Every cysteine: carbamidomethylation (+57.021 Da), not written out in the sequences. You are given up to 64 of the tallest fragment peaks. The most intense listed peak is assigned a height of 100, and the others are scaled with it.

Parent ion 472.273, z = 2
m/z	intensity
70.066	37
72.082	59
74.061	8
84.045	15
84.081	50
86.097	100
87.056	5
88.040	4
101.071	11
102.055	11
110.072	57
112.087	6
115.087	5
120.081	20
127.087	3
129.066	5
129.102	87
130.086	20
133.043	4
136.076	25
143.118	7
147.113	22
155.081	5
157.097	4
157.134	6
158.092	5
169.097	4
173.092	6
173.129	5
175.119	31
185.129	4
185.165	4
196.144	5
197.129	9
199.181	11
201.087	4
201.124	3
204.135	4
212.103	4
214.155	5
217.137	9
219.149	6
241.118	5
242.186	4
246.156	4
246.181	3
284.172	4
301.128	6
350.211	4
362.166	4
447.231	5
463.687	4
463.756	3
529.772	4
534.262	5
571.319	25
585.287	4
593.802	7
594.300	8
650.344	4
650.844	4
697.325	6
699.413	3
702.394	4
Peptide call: QLAAIYHK [0.65]
Neutral mass: 942.531 Da
Assignments: 147.11 y1; 284.17 y2; 447.23 y3; 702.39 y6; 129.10 y1-H2O; 130.09 y1-NH3; 101.07 a1; 214.16 a2; 463.76 parent-NH3++; 84.05 imm Q-NH3; 84.08 imm K-NH3; 86.10 imm L/I; 110.07 imm H; 136.08 imm Y

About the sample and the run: Sample from Moorella thermoacetica ATCC 39073. Recorded for this sample: strain: ATCC 39073; material: spores; treatment: sporulation at 55 °C; medium: meat liver agar; extract: total spore protein extract. Protein cleavage by trypsin. Mass spectrometer: Exactive Plus. Fragmentation method: HCD.